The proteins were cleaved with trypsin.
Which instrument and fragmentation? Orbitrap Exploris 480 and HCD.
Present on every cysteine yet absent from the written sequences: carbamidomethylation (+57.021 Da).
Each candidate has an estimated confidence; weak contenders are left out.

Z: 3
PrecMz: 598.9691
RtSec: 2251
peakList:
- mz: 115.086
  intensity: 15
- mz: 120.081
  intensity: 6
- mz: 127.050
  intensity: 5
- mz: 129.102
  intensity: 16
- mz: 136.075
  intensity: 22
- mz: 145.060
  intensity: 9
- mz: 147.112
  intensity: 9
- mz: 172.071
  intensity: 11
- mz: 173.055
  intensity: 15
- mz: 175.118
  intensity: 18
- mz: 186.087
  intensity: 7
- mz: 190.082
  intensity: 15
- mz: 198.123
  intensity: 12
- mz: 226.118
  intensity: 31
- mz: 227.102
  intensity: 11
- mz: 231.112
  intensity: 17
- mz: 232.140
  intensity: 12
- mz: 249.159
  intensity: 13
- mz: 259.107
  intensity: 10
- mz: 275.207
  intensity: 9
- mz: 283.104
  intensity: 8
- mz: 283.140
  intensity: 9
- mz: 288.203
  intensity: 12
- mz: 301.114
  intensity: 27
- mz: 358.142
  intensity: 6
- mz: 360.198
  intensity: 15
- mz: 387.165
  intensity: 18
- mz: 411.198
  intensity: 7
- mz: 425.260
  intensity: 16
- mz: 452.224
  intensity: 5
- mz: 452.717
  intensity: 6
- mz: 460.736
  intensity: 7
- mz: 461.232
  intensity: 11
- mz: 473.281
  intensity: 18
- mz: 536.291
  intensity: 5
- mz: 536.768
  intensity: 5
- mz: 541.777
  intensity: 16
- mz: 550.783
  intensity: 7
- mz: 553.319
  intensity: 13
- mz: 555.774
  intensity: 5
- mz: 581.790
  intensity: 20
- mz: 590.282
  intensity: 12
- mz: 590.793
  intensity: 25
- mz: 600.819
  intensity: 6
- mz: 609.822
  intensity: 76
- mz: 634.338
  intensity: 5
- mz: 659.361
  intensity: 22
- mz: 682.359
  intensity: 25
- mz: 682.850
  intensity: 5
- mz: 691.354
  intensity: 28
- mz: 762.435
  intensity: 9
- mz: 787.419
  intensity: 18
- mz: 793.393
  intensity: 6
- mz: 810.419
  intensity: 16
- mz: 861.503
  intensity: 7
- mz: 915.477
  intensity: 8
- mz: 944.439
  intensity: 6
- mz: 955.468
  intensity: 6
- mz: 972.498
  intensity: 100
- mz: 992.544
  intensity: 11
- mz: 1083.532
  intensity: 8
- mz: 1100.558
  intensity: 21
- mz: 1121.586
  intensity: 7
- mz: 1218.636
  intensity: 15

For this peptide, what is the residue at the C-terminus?
Lysine, symbol K.

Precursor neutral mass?
The value is 1793.885 Da, the product of (m/z − 1.00728) and 3.

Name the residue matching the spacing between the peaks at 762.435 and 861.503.
The interval measures 99.068 and matches valine (V), residue mass 99.068.

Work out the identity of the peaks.
y(1) +K = 147.112, y(2) +K = 275.207, y(5) +ETE = 634.338, y(6) +K = 762.435, y(7) +V = 861.503, y(8) +M = 992.544, y(9) +E = 1121.586, y(10) +P = 1218.636, y(10)++ = 609.822, y(11)++ +Y = 691.354, b(2) +DG = 173.055, b(3) +Q = 301.114, y(1)-H2O = 129.102, y(10)-H2O++ = 600.819, b(3)-H2O = 283.104, a(2) = 145.060, internal PEM = 358.142, Imm-Y = 136.075

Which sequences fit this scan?
DGQLYPEMVKETEKK
Estimated confidence: 0.99

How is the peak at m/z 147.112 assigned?
That peak, m/z 147.112, is y(1): the last residue (K), charge 1+.

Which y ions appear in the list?
y1, y2, y5, y6, y7, y8, y9, y10 and y11.